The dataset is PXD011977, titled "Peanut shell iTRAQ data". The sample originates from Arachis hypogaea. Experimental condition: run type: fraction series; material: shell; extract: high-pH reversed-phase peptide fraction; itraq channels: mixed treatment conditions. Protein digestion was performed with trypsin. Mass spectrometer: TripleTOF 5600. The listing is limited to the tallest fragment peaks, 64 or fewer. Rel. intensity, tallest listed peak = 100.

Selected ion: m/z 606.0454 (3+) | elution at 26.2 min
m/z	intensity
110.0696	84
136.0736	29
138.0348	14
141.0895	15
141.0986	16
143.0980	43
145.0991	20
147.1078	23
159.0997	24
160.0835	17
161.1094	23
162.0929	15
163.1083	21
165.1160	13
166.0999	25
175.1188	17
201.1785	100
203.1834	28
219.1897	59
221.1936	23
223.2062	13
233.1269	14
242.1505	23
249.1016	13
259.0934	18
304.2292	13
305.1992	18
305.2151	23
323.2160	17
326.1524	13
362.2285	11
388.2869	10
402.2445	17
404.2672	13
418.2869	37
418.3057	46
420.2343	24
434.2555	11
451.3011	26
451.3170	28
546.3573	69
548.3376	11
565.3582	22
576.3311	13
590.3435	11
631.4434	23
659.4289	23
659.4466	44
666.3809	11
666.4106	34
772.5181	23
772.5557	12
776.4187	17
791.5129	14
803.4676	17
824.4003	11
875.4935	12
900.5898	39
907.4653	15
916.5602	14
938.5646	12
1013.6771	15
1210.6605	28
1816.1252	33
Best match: [iTRAQ8plex]-LQILQIHTNK[iTRAQ8plex]
P(correct): 0.99
Runners-up: n/a
Elemental formula: C68[13C]14H142N22[15N]2O21 | Precursor error: -2.6 ppm | Intensity explained: 33% | Cleavages seen: 8 of 9 | Precursor neutral mass: 1815.114 Da | Residues the ladder does not order: L1-Q2
What each peak is:
  451.3170 y1 +K[iTRAQ8plex]
  565.3582 y2 +N
  666.4106 y3 +T
  803.4676 y4 +H
  402.2445 y4(2+)
  916.5602 y5 +I
  546.3573 b2 +[iTRAQ8plex]-LQ
  659.4466 b3 +I
  772.5181 b4 +L
  900.5898 b5 +Q
  1013.6771 b6 +I
  548.3376 y2-17
  631.4434 a3
  1816.1252 parent
  110.0696 immonium H
  305.2151 tag ion